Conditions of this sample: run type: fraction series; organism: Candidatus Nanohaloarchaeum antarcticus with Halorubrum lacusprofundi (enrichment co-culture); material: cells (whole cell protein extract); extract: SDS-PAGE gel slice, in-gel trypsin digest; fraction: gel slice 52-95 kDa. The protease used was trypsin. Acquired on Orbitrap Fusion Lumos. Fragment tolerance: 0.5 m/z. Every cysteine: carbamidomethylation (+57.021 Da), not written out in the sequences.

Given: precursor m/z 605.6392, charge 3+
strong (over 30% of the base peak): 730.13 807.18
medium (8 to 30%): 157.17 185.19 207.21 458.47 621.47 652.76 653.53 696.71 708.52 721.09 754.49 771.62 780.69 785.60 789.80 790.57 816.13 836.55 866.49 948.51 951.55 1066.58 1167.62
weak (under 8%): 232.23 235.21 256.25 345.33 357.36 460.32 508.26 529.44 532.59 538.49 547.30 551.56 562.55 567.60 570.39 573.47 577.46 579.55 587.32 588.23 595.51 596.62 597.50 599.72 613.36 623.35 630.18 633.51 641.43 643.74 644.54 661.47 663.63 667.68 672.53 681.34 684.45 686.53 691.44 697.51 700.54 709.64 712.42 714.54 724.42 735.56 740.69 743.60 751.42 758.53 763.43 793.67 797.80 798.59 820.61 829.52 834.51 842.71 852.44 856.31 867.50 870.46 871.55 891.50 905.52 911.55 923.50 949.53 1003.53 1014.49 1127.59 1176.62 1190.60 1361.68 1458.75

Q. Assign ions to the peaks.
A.
- 157.17: a2+ or y1-H2O+
- 185.19: b2+
- 232.23: y2+
- 256.25: b3+
- 345.33: y3+
- 357.36: b4+
- 458.47: y4+
- 621.47: y5+
- 652.76: y12++
- 681.34: y13++
- 691.44: y6-NH3+
- 708.52: y6+
- 709.64: y6+ M+1
- 721.09: y14-H2O++
- 730.13: y14++
- 771.62: y15-H2O++
- 780.69: y15++
- 807.18: y16-H2O++
- 816.13: y16++
- 836.55: y8+
- 951.55: y9+
- 1066.58: y10+
- 1167.62: y11+
- 1176.62: b13-H2O+
- 1361.68: y13+
- 1458.75: y14+

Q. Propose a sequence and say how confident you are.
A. {"ALATPGHTDDGASYLIGR": "secure"}

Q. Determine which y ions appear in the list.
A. y2, y3, y4, y5, y6, y8, y9, y10, y11, y12, y13, y14, y15 and y16.

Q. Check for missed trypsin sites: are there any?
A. None.

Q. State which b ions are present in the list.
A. b2, b3 and b4.